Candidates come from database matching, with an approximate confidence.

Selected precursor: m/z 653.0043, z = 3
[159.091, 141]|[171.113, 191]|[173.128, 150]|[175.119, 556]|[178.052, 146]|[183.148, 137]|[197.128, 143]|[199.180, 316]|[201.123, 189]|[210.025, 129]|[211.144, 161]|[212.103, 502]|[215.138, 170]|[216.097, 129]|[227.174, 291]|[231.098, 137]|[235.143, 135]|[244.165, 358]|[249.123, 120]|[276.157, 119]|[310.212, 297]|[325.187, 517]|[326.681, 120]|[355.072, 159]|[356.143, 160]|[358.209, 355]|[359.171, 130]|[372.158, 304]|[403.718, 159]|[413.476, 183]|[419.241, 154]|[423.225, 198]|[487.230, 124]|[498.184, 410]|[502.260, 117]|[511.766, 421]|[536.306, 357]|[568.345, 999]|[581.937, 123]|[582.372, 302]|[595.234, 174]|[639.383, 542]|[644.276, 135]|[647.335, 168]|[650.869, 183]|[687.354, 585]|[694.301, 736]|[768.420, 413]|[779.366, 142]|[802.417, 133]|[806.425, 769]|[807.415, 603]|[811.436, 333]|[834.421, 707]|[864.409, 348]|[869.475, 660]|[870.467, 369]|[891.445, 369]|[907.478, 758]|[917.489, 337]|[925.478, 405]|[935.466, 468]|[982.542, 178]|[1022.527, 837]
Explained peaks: 276.157 is y2 | 806.425 is y7 | 403.718 is y7^2 | 935.466 is y8 | 807.415 is y14^2 | 1022.527 is b9 | 511.766 is b9^2 | 687.354 is y6-H2O | 647.335 is precursor-NH3^3
Matches:
  TKNILM[Oxidation]FTGETEATKEK [80%]
  something else [20%]
Measured neutral mass: 1955.991 Da

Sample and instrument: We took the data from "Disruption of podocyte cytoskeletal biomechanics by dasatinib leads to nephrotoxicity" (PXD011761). Source organism: Mus musculus. Sample conditions: strain: conditionally immortalized mouse podocyte line; material: differentiated podocytes (cultured cells); treatment: dasatinib; dose: 2 µM; time: 1 h treatment; extract: phosphotyrosine immunoprecipitation, in-gel trypsin digest. Proteins were proteolysed with trypsin. What were the spectra measured on? Q Exactive.